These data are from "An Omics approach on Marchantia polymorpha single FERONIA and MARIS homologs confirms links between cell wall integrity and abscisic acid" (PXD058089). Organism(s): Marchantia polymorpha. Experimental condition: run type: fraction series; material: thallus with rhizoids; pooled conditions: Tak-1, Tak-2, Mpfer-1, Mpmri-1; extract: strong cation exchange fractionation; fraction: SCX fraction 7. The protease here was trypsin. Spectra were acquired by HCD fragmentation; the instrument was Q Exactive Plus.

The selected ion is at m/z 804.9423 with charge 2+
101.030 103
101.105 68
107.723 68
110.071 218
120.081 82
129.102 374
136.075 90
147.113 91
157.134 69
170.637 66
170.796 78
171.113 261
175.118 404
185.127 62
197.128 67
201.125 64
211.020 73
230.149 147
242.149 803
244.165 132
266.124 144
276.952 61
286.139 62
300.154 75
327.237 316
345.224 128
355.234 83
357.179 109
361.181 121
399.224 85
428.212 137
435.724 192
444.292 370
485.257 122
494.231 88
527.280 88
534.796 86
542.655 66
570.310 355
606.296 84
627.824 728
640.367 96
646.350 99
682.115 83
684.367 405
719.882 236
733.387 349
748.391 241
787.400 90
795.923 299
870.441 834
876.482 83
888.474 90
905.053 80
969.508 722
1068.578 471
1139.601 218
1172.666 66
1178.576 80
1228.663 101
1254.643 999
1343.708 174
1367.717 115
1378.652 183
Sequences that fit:
- IGAIN[+0.9840]AVVHSSDVAVR: 99%
Elemental formula: C69H117N21O23; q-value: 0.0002; Observed mass: 1607.870 Da; Residues whose order the peaks leave open: S11-D12, A14-V15
What each peak is: y12 = 1254.643; y8 = 870.441; b3 = 242.149; y12++ = 627.824; y9 = 969.508; y10 = 1068.578; y13++ = 684.367; y1 = 175.118; y4 = 444.292; y11++ = 570.310; y7 = 733.387; a4 = 327.237; precursor-H2O++ = 795.923; b2 = 171.113; y15++ = 748.391; y14++ = 719.882; y11 = 1139.601; Imm-H = 110.071; y8++ = 435.724; y3 = 345.224; y9++ = 485.257; y13 = 1367.717; internal-GAIN[+0.9840] = 357.179; y6 = 646.350; b7 = 640.367; y10++ = 534.796; internal-IN[+0.9840]AV = 399.224; b4 = 355.234; b9 = 876.482; internal-AIN[+0.9840] = 300.154; internal-AI-CO = 157.134; internal-AI = 185.127; internal-N[+0.9840]AV = 286.139